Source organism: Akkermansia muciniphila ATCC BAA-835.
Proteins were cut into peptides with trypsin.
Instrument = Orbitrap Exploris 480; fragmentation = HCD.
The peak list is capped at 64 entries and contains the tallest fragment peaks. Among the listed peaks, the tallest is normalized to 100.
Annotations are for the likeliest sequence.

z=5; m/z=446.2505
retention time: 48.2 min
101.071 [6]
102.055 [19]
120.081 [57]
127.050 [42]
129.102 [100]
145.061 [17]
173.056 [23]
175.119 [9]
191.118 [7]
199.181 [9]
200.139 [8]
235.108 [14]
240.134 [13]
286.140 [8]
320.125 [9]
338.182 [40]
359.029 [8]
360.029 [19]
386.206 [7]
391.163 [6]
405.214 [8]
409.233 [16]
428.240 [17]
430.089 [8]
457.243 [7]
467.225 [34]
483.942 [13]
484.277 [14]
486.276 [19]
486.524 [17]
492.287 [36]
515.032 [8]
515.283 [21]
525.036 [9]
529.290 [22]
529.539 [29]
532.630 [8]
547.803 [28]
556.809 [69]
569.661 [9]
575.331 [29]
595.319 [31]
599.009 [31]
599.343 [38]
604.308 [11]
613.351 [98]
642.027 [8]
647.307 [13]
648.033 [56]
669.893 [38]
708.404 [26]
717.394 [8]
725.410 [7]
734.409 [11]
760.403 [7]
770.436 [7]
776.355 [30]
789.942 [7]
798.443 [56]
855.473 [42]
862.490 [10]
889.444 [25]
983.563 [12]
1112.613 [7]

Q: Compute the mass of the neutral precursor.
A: 2226.216 Da, which is the difference m/z − 1.00728 multiplied by 5.

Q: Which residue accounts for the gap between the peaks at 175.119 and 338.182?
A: The gap comes to 163.063. The residue that fits is tyrosine (Y), residue mass 163.063.

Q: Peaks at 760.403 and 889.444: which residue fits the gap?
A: The gap is 129.041, which matches glutamate (E), residue mass 129.043.

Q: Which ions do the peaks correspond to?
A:
175.12 → y1 +R
338.18 → y2 +Y
467.23 → y3 +E
595.32 → y4 +K
708.40 → y5 +L
855.47 → y6 +F
428.24 → y6^2
983.56 → y7 +K
492.29 → y7^2
1112.61 → y8 +E
556.81 → y8^2
613.35 → y9^2 +L
409.23 → y9^3
669.89 → y10^2 +L
734.41 → y11^2 +E
798.44 → y13^2 +GA
532.63 → y13^3
862.49 → y14^2 +K
575.33 → y14^3
599.01 → y15^3 +A
648.03 → y16^3 +F
286.14 → b3 +LGD
760.40 → b8
889.44 → b9 +E
547.80 → y8-18^2
725.41 → y11-18^2
145.06 → internal GD-28
173.06 → internal GD
200.14 → internal AK
320.13 → internal GDF
386.21 → internal KGAE
391.16 → internal GDFA
405.21 → internal EKF
102.06 → E immonium
120.08 → F immonium
599.34 → y15^3 isotope

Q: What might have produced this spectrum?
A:
* LGDFAKGAELLEKFLKEYR (almost certain)

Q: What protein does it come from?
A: Tetratricopeptide TPR_2 repeat protein (Amuc_0544, B2UP12), residues 128 to 146.

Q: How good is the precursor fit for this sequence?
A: Calculated m/z: 446.2482; error: +5.0 ppm.

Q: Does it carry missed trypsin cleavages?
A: The sequence shows 3: after K6, K13 and K16.